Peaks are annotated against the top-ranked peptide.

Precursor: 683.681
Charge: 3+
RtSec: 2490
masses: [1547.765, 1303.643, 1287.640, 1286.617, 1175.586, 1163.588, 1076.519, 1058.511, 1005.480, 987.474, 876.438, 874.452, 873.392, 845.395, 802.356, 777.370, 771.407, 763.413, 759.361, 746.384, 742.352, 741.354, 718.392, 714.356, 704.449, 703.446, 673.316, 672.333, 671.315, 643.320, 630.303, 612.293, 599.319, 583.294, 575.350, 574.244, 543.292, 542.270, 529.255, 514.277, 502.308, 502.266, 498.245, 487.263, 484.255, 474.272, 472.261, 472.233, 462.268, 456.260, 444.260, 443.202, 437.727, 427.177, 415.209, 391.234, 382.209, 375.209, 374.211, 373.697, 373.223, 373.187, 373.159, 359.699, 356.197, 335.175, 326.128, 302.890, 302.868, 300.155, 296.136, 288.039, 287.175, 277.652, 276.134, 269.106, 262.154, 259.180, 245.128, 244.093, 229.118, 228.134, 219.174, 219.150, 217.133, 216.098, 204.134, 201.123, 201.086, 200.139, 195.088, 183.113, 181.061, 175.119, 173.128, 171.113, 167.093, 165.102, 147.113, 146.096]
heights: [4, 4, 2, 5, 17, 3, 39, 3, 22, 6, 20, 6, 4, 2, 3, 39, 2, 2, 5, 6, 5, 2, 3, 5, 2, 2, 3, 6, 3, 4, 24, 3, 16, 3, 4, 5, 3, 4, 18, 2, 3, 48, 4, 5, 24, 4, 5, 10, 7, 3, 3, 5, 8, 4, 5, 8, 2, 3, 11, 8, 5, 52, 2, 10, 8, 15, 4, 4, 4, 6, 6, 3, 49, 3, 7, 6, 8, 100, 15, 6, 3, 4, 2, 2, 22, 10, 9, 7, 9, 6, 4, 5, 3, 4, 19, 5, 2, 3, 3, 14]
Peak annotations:
a1	146.096
y1	147.113
int GH-CO	167.093
int VA	171.113
int LS-CO	173.128
int LS-H2O	183.113
int GH	195.088
int QV-CO	200.139
int AE	201.086
int LS	201.123
y2	204.134
int SQ	216.098
int PF-CO	217.133
int QV	228.134
int EV	229.118
int PF	245.128
a2	259.180
int HM	269.106
int FQ	276.134
b2	287.175
int TGH	296.136
int VAE	300.155
int GHM	326.128
y3	335.175
b3-H2O	356.197
int QPF	373.187
int TGHM	427.177
int FTGH	443.202
y4	472.233
a4	474.272
b4-H2O	484.255
b4	502.266
y5	529.255
int PFQVA	543.292
b5	599.319
y6-H2O	612.293
y6	630.303
y12-H2O^2	643.320
int PFQVAE	672.333
a6	718.392
b6	746.384
y7-H2O	759.361
y7	777.370
b7	874.452
y8	876.438
y9-H2O	987.474
y9	1005.480
y10-H2O	1058.511
y10	1076.519
y11	1175.586
y12-NH3	1286.617
y12	1303.643
y14	1547.765
Possible peptides:
* [Delta:H(2)C(2)]-FLSQPFQVAEVFTGHMGK (0.90)
Modifications: an acetaldehyde adduct on the N-terminus | Theoretical neutral mass: 2048.0190 Da | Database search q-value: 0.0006 | Stretches of unproven order: F1-L2, S3-Q4

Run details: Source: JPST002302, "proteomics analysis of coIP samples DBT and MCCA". The specimen is from Mus musculus. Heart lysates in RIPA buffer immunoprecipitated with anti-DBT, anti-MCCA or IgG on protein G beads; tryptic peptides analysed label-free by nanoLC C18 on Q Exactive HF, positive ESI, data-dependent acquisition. Sample details: genotype: wild type; treatment: IgG control pull-down. Enzyme used for proteolysis: trypsin. For these spectra the fragmentation method was HCD.